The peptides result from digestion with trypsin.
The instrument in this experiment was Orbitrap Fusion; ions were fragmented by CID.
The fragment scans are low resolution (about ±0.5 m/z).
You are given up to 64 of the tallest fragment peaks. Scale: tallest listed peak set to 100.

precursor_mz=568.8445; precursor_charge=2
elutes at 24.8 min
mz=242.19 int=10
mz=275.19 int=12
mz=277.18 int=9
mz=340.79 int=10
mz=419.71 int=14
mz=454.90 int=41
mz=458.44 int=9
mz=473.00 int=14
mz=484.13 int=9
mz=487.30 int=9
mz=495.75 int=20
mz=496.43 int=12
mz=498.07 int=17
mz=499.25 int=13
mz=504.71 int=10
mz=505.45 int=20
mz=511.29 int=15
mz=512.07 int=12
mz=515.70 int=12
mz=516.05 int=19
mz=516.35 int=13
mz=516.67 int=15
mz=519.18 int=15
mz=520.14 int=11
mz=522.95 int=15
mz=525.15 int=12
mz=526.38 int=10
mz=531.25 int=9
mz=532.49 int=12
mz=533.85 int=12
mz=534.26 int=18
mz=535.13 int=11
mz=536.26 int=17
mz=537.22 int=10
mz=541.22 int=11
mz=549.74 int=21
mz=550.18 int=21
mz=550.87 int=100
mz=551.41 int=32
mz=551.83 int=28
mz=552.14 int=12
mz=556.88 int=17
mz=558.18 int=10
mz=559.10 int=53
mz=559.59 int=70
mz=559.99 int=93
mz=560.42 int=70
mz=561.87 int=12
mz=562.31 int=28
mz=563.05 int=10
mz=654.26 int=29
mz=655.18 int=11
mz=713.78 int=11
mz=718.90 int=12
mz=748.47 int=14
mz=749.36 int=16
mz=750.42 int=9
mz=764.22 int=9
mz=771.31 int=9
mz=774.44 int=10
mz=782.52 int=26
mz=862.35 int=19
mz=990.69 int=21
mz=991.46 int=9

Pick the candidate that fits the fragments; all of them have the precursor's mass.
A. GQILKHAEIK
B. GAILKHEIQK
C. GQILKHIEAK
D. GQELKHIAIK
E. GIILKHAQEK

Which one? B, GAILKHEIQK.

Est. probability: 99%
Matched peaks: 275.19: y(2); 654.26: y(5); 782.52: y(6); 242.19: b(3); 749.36: b(7); 862.35: b(8); 559.99: p-H2O++; 655.18: y(5) 13C; 750.42: b(7) 13C